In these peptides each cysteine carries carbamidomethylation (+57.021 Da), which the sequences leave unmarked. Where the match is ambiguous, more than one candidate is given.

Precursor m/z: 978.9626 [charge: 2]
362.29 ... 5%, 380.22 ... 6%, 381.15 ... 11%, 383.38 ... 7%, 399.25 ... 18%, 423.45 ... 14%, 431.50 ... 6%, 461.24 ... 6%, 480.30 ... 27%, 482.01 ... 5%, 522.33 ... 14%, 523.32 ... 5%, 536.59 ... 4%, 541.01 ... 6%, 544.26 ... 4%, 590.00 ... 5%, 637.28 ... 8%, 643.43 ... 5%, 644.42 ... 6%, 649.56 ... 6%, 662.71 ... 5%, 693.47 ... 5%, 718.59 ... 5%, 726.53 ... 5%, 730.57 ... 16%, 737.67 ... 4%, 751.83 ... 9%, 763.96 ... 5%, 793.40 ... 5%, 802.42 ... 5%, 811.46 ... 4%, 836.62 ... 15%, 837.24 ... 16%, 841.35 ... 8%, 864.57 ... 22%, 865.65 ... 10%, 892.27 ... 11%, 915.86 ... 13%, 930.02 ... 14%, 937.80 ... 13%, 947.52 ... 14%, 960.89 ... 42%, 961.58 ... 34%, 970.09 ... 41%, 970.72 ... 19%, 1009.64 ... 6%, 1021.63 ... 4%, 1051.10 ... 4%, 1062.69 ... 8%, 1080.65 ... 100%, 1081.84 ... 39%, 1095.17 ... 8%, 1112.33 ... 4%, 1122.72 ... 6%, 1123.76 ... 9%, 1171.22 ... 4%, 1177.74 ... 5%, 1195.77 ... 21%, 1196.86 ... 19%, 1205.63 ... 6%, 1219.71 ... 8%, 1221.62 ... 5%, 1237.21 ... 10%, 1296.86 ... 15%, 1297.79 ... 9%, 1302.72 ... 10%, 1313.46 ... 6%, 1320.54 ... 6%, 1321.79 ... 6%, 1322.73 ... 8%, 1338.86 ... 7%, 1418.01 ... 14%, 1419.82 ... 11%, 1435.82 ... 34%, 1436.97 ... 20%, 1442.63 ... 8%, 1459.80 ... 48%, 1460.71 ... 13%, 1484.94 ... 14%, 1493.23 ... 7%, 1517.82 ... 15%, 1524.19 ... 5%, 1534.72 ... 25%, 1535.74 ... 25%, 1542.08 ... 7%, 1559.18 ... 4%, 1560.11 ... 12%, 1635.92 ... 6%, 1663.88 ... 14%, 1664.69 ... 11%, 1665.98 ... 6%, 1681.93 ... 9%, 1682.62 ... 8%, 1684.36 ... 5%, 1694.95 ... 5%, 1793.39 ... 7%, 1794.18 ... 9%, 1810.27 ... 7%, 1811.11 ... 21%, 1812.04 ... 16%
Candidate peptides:
1) [Acetyl]-GGELVYTDSEARDVFEK (moderate)
Annotated peaks:
* 381.15 = b4-H2O
* 399.25 = b4
* 423.45 = y3
* 480.30 = b5-H2O
* 522.33 = y4
* 523.32 = y4 isotope
* 541.01 = y9++
* 637.28 = y5
* 643.43 = b6-H2O
* 730.57 = y12++
* 793.40 = y6
* 836.62 = y14++
* 864.57 = y7
* 865.65 = y7 isotope
* 892.27 = y15-H2O++
* 970.09 = parent-H2O++
* 1062.69 = y9-H2O
* 1080.65 = y9
* 1081.84 = y9 isotope
* 1177.74 = y10-H2O
* 1195.77 = y10
* 1196.86 = y10 isotope
* 1296.86 = y11
* 1297.79 = y11 isotope
* 1302.72 = b12-H2O
* 1435.82 = b13
* 1436.97 = b13 isotope
* 1459.80 = y12
* 1460.71 = y12 isotope
* 1517.82 = b14-NH3
* 1534.72 = b14
* 1535.74 = b14 isotope
* 1663.88 = b15-H2O
* 1664.69 = b15-H2O isotope
* 1681.93 = b15
* 1811.11 = b16
* 1812.04 = b16 isotope

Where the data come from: The material is from Homo sapiens. Sample details: strain: MCF-7; material: cells; extract: immunoprecipitate, in-gel trypsin digest. Proteins were digested with trypsin. Low-resolution MS/MS; allow 0.5 m/z on fragment masses.